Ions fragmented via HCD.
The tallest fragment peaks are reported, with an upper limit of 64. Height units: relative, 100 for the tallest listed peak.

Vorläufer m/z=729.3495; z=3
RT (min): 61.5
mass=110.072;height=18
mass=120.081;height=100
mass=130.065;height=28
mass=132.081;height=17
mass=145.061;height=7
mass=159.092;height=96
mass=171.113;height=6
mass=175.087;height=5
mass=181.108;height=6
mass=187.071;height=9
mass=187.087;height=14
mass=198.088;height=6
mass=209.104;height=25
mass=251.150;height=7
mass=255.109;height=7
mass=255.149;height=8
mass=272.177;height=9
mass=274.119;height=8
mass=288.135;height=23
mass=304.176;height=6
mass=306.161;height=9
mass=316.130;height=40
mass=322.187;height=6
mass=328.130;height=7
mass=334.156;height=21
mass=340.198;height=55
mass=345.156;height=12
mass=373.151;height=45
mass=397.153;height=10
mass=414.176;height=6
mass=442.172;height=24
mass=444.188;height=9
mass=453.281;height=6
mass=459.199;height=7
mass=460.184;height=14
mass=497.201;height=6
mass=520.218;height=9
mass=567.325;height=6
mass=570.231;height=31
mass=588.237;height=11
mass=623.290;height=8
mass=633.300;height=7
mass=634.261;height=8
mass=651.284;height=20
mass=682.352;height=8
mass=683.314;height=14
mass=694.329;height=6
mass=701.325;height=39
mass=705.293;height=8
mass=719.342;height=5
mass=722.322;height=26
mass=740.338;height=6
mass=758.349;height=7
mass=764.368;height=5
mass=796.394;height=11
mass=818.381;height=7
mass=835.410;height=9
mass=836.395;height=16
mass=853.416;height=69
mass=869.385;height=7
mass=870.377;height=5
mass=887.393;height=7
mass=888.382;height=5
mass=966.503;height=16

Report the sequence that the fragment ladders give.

Since the precursor at m/z 729.3495 has charge 3+, its neutral mass is 2185.027 Da.

y ladder (C-terminus first), start = water + proton (19.018):
y ion 340.198: +321.180 = a gap that this step does not resolve
y ion 453.281: +113.083 = L/I
y ion 567.325: +114.044 = N
y ion 682.352: +115.027 = D
y ion 796.394: +114.042 = N
y ion 853.416: +57.022 = G
y ion 966.503: +113.087 = L/I
Interval from the last y ion to the full peptide (MH+): 1219.53 = a gap that this step does not resolve

b ladder, read from the N-terminal end, beginning with a proton (1.007):
b ion 316.130: +315.123 = a gap consistent with E + W
b ion 373.151: +57.021 = G
b ion 460.184: +87.033 = S
b ion 588.237: +128.053 = Q
b ion 701.325: +113.088 = L/I
b ion 758.349: +57.024 = G
b ion 887.393: +129.044 = E

The complement of y 966.503 lies 333.15 from b 887.393: a gap consistent with F + W

Result: {315.123}GSQLGE{333.15}LGNDNL{321.180}, incomplete where a mass is shown. I and L are not distinguished.

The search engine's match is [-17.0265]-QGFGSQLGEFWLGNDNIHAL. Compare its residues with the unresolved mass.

[-17.0265]-QGF weighs 315.122, for the gap of 315.123.
FW weighs 333.148, for the gap of 333.15.
HAL weighs 321.180, for the gap of 321.180.
Peptide mass: 2185.023 Da (calculated).

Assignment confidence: 0.99
Marked peaks: 340.198: y3+; 453.281: y4+; 567.325: y5+; 682.352: y6+; 796.394: y7+; 853.416: y8+; 966.503: y9+; 316.130: b3+; 373.151: b4+; 460.184: b5+; 588.237: b6+; 701.325: b7+; 758.349: b8+; 887.393: b9+; 322.187: y3-H2O+; 835.410: y8-H2O+; 836.395: y8-NH3+; 442.172: b5-H2O+; 570.231: b6-H2O+; 683.314: b7-H2O+; 740.338: b8-H2O+; 869.385: b9-H2O+; 288.135: a3+; 345.156: a4+; 145.061: int(GS); 171.113: int(LG); 181.108: int(HA-CO); 187.071: int(GE); 209.104: int(HA); 251.150: int(IH); 306.161: int(FW-CO); 334.156: int(FW); 520.218: int(GEFW); 110.072: imm H; 120.081: imm F; 159.092: imm W